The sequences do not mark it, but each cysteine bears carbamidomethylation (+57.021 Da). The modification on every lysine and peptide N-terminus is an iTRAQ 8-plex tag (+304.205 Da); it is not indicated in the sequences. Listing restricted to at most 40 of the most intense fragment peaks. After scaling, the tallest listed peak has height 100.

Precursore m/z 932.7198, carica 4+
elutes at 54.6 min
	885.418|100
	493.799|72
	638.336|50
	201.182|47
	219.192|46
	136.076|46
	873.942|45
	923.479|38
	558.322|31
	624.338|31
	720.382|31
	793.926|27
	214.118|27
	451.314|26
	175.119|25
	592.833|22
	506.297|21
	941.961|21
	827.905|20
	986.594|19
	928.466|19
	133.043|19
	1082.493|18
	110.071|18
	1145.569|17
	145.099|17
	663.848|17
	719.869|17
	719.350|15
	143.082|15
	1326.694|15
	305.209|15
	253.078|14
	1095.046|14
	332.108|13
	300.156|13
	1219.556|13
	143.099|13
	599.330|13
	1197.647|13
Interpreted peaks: y1 (175.119), y5++ (506.297), y7 (1197.647), y7++ (599.330), y8 (1326.694), y8++ (663.848), y10++ (793.926), y11++ (873.942), y12++ (923.479), y15++ (1095.046), y16++ (1145.569), b6 (986.594), b6++ (493.799), b7++ (558.322), b8++ (638.336), b9++ (719.869), b11++ (827.905), b12++ (885.418), b13++ (941.961), prec-NH3++++ (928.466), TDD internal (332.108), C(cam) immonium (133.043), Y immonium (136.076)
Top candidate: RVPTIDECYTDDIVCFIEADEQFKR
Est. probability: 99%
Formula: C149[13C]14H255N41[15N]2O52S2
Explained intensity: 64%
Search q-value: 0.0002
Protein: NADH dehydrogenase [ubiquinone] 1 beta subcomplex subunit 10 (C7M84_022334, A0A3R7MJN5)
Residues: 49-73
Species: Penaeus vannamei
Order not shown by the fragments: R1-D6, F16-I17, A19-D20, E21-K24

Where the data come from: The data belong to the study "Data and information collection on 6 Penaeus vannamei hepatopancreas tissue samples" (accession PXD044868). Sampled organism(s): Penaeus vannamei. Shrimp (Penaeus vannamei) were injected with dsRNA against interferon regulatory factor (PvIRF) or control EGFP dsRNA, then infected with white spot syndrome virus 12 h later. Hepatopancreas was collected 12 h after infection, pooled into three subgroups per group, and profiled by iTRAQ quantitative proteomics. Sample details: material: hepatopancreas; treatment: white spot syndrome virus infection; time: 12 h post infection. The proteins were cleaved with trypsin. For these measurements the instrument was Q Exactive HF.